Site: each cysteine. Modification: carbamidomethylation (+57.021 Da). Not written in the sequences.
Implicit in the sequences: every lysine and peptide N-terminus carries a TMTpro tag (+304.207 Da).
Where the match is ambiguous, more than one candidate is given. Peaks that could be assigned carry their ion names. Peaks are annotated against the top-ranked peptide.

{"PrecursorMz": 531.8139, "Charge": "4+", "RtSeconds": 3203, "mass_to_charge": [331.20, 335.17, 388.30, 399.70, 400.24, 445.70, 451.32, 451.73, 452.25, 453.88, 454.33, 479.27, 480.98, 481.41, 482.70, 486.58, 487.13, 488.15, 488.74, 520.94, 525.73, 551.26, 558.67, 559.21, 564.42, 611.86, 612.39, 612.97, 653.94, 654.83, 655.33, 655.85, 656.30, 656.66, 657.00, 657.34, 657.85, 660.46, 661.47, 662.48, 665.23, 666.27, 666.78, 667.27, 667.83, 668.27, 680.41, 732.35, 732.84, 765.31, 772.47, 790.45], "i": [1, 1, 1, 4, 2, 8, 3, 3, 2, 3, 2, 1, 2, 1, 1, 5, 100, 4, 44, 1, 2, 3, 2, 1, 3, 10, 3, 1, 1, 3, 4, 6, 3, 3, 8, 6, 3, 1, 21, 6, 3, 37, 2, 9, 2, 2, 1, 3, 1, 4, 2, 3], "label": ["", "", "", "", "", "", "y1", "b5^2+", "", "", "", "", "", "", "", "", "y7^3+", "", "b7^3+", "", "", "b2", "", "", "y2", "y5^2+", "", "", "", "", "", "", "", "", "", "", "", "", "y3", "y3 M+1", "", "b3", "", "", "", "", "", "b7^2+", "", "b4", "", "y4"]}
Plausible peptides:
#1 MDDVHKEPLK	0.99
Modifications: only the fixed ones
Elemental formula: C76[13C]21H161N17[15N]6O26S
Calculated mass: 2123.2230 Da
Precursor error: +1.6 ppm
Residues whose order the peaks leave open: M1-D2

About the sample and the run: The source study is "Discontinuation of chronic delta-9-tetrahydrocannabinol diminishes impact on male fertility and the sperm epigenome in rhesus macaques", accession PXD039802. The analysed material came from Macaca mulatta. Conditions of this sample: run type: fraction series; material: seminal fluid; mixed conditions: pre-THC, moderate THC, heavy THC and post-discontinuation samples plus pooled reference. Proteins were cut into peptides with trypsin. Data acquired on Orbitrap Fusion. The fragment scans are low resolution (about ±0.5 m/z).